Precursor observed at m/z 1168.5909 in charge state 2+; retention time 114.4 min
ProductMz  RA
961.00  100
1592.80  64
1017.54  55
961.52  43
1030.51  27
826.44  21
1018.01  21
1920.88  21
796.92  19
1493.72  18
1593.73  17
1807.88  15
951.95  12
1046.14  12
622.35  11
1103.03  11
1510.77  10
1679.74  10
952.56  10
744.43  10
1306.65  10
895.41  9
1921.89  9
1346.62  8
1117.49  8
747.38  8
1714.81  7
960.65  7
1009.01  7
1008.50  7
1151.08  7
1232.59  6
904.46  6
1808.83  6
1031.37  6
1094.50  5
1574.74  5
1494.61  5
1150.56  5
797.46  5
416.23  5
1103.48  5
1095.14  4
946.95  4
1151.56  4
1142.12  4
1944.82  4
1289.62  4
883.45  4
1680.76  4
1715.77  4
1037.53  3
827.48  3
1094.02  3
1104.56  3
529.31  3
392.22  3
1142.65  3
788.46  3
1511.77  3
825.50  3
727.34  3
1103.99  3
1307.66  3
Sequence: [+304.2071]-STEGFGFSDNFVSQIIGNL (99%)
PTMs: a TMTpro tag on the N-terminus
Chemical formula: C99[13C]7H159N23[15N]2O34
Error: +0.7 ppm
Share of listed intensity explained: 47%
Protein: Putative large multi-functional protein (KY5_0679, A0A291Q2I4)
Neutral mass: 2335.167 Da
Termini: one end was not made by the enzyme
Peak labels: y4 (416.23), y5 (529.31), y7 (744.43), y12 (1306.65), y14 (1510.77), y16 (1714.81), y18 (1944.82), b1 (392.22), b3 (622.35), b5 (826.44), b6 (883.45), b7 (1030.51), b8 (1117.49), b9 (1232.59), b10 (1346.62), b11 (1493.72), b12 (1592.80), b13 (1679.74), b14 (1807.88), b15 (1920.88), y7-17 (727.34), y8-18 (825.50), y12-17 (1289.62), b12-18 (1574.74), b5 13C (827.48), b7 13C (1031.37), y12 13C (1307.66), b11 13C (1494.61), y14 13C (1511.77), b12 13C (1593.73), b13 13C (1680.76), y16 13C (1715.77), b14 13C (1808.83), b15 13C (1921.89)

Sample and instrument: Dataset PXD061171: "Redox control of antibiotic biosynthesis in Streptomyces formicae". Sample: Streptomyces formicae. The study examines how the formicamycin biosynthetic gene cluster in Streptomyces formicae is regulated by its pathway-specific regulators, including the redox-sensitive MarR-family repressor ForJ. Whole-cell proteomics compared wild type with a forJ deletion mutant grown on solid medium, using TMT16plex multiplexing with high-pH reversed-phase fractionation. The sample: material: whole-cell biomass; medium: SFM agar; time: 5 days growth. The digest was prepared with trypsin. Instrument: Orbitrap Eclipse, CID. Fragment tolerance: 0.5 m/z.